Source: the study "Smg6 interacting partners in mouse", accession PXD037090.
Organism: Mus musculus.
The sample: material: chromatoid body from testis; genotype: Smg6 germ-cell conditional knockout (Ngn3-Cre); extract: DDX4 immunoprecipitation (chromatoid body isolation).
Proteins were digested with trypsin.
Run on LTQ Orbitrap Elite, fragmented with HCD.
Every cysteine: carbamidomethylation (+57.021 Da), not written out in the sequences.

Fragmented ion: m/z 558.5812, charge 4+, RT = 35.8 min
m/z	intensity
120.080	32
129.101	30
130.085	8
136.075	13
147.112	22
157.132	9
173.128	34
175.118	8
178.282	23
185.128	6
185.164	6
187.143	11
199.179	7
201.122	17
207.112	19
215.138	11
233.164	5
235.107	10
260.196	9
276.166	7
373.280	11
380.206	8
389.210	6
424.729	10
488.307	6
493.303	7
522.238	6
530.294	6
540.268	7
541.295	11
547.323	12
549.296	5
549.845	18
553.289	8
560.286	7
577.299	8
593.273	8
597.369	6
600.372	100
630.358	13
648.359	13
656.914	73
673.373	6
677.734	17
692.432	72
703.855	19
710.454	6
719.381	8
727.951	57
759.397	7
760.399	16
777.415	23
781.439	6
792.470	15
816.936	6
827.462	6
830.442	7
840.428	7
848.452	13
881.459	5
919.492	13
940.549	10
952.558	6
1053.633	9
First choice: SLKFATEAAITILRIDDLIK
Assignment confidence: 0.99
PTMs: none
Formula: C102H175N25O30
Error: +0.9 ppm
Cleavages seen: 13 of 19
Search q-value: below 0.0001
Source protein: T-complex protein 1 subunit alpha (Tcp1, P11983)
Residues: 513-532
Species: Mus musculus
Observed mass: 2230.296 Da
Order not shown by the fragments: S1-L2, K3-A5, L13-D16
What each peak is: 120.080 is imm F, 129.101 is y(1)-H2O, 130.085 is y(1)-NH3, 147.112 is y(1), 157.132 is internal AI-CO, 173.128 is a(2), 185.128 is internal AI, 187.143 is y(3)++, 201.122 is b(2), 215.138 is internal IT, 260.196 is y(2), 373.280 is y(3), 380.206 is b(7)-H2O++, 389.210 is b(7)++, 424.729 is b(8)++, 488.307 is y(4), 493.303 is y(8)++, 530.294 is b(5)-NH3, 547.323 is b(5), 549.845 is y(9)++, 600.372 is y(10)++, 630.358 is b(6)-H2O, 656.914 is y(11)++, 677.734 is y(18)+++, 692.432 is y(12)++, 727.951 is y(13)++, 759.397 is b(7)-H2O, 777.415 is b(7), 792.470 is y(14)++, 830.442 is b(8)-H2O, 848.452 is b(8), 919.492 is b(9)